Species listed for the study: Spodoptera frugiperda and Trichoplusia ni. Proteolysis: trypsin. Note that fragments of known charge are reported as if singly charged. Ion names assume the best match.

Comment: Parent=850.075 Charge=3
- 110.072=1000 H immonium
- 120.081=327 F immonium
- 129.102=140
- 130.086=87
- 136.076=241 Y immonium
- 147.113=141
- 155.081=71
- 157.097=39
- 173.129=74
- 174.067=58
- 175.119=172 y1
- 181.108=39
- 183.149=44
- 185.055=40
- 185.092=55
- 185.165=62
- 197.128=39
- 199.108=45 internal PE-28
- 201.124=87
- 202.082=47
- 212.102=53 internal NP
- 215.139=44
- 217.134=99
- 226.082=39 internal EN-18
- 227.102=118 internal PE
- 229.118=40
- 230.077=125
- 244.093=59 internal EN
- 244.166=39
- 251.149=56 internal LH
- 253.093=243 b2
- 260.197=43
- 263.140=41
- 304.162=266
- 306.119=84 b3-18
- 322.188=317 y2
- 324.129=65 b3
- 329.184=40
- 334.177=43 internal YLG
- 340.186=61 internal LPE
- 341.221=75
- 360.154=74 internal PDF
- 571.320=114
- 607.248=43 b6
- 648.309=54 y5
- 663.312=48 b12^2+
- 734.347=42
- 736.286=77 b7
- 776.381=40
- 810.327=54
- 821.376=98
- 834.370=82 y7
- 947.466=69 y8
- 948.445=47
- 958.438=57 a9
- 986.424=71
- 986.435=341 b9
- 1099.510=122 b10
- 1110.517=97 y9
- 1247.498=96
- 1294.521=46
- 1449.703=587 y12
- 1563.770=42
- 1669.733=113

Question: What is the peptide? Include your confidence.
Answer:
1. HDAPADELHLPELYLGENPDFR (0.99)

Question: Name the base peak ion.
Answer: That peak, m/z 110.072, is H immonium: the immonium ion of histidine.

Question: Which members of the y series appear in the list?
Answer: y1, y2, y5, y7, y8, y9 and y12.

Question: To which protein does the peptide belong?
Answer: SET and MYND domain-containing protein 4 isoform X1 (LOC118262010, A0A9R0CTM2, Spodoptera frugiperda), residues 214 to 235.